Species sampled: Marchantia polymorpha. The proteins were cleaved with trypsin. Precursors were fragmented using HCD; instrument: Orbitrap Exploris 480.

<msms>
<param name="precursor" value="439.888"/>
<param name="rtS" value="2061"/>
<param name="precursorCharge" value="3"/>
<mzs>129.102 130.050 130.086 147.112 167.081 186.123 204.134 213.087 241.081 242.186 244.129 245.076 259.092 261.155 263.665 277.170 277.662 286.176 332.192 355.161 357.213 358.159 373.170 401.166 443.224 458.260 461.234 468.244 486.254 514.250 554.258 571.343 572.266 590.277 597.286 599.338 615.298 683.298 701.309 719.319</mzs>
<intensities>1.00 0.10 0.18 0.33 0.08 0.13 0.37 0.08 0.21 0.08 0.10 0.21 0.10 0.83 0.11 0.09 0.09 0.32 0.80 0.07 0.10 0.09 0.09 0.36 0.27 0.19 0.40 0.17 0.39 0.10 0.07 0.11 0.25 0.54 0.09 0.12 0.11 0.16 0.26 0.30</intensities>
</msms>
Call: IKDEIEEEAGGK
Est. probability: 0.99
Other candidates: none found
PTMs: none
Calculated mass: 1316.6460 Da
Share of listed intensity explained: 81%
Cleavages seen: 10 of 11
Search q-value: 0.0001
Neutral mass: 1316.642 Da
Ions assigned: [(129.102, "y1-H2O"), (261.155, "y3"), (332.192, "y4"), (590.277, "y6"), (461.234, "y5"), (486.254, "b4"), (204.134, "y2"), (147.112, "y1"), (719.319, "y7"), (443.224, "y5-H2O"), (701.309, "y7-H2O"), (572.266, "y6-H2O"), (245.076, "internal DE"), (241.081, "internal EE-H2O"), (458.260, "a4"), (130.086, "y1-NH3"), (468.244, "b4-H2O"), (186.123, "y2-H2O"), (599.338, "b5"), (571.343, "a5"), (259.092, "internal EE"), (357.213, "b3"), (244.129, "y3-NH3"), (373.170, "internal KDE"), (358.159, "internal DEI"), (242.186, "b2"), (355.161, "internal KDE-H2O")]